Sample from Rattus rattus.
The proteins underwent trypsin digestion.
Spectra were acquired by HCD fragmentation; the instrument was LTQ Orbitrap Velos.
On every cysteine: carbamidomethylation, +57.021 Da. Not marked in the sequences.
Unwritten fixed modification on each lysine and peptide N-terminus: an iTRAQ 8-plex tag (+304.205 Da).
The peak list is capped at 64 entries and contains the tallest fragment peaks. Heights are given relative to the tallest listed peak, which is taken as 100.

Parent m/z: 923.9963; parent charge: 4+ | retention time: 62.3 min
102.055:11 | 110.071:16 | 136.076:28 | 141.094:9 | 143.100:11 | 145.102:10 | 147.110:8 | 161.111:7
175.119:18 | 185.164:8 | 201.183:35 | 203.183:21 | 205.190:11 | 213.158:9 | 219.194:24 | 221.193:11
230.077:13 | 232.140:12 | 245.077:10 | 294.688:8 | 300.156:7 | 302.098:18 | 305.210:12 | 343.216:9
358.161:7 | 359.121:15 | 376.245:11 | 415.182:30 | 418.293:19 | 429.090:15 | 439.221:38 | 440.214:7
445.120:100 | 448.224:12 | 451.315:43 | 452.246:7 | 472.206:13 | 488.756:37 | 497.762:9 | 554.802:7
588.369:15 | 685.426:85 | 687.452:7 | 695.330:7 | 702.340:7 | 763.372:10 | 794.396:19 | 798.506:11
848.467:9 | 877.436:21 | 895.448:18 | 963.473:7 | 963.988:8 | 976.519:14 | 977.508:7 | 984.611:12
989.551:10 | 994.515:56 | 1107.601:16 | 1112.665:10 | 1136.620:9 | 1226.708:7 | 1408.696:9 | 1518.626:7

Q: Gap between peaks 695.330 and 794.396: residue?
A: The gap equals 99.066 and corresponds to valine (V), which has a residue mass of 99.068.

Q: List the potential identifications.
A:
- M(ox)ENVTVLGEDVIVNDELYLNGASVLPHK (confidence 99%)

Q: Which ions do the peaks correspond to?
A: 451.315 y1 | 588.369 y2 | 294.688 y2^2 | 685.426 y3 | 343.216 y3^2 | 798.506 y4 | 984.611 y6 | 1112.665 y8 | 1226.708 y9 | 452.246 b1 | 695.330 b3 | 794.396 b4 | 895.448 b5 | 994.515 b6 | 1107.601 b7 | 1408.696 b10 | 877.436 b5-H2O | 300.156 int(LGE) | 302.098 int(GED) | 358.161 int(DEL) | 359.121 int(NDE) | 415.182 int(LGED) | 472.206 int(NDEL) | 102.055 immonium E | 110.071 immonium H | 136.076 immonium Y | 305.210 cleaved tag

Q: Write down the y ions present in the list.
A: y1, y2, y3, y4, y6, y8 and y9.

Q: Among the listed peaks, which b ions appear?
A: b1, b3, b4, b5, b6, b7 and b10.

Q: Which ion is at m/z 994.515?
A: Ion: b6. m/z: 994.515. Corresponds to the first 6 residues (MENVTV), charge 1+.

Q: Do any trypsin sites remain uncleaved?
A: Count: 0.